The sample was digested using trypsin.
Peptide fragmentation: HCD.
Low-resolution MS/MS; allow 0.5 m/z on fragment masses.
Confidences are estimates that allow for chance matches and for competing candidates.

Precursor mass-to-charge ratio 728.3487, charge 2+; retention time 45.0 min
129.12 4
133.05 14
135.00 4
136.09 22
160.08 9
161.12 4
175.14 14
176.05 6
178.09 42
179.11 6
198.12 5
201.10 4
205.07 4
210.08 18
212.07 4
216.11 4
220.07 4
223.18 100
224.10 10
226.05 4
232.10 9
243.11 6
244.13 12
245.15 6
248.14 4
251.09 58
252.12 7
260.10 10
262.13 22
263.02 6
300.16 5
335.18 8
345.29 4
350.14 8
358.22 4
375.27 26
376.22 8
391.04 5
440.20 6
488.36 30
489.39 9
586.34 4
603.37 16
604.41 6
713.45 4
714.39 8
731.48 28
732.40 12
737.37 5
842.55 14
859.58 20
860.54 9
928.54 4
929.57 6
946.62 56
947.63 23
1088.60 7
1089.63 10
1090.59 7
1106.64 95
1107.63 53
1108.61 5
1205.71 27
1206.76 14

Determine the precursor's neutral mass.
That works out to 1454.683 Da: (m/z − 1.00728) × 2.

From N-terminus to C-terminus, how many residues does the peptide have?
12 amino acid residues.

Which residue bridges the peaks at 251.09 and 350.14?
The residue mass of valine (V) is 99.07, which matches the gap of 99.05.

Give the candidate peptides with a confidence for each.
1) SYVC(cam)SQQDILSR: 99%

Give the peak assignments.
Y immonium (136.09) | y1 (175.14) | a2 (223.18) | y2-H2O (244.13) | b2 (251.09) | y2 (262.13) | b3 (350.14) | y3-NH3 (358.22) | y3 (375.27) | y3 iso1 (376.22) | y4 (488.36) | y4 iso1 (489.39) | y5-NH3 (586.34) | y5 (603.37) | y5 iso1 (604.41) | y6-H2O (713.45) | y6-NH3 (714.39) | y6 (731.48) | y6 iso1 (732.40) | y7-NH3 (842.55) | y7 (859.58) | y7 iso1 (860.54) | y8-H2O (928.54) | y8-NH3 (929.57) | y8 (946.62) | y8 iso1 (947.63) | y9-H2O (1088.60) | y9-NH3 (1089.63) | y9-NH3 iso1 (1090.59) | y9 (1106.64) | y9 iso1 (1107.63) | y10 (1205.71) | y10 iso1 (1206.76)

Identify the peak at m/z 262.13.
The signal at m/z 262.13 corresponds to y2, namely the last 2 residues (SR), charge 1+.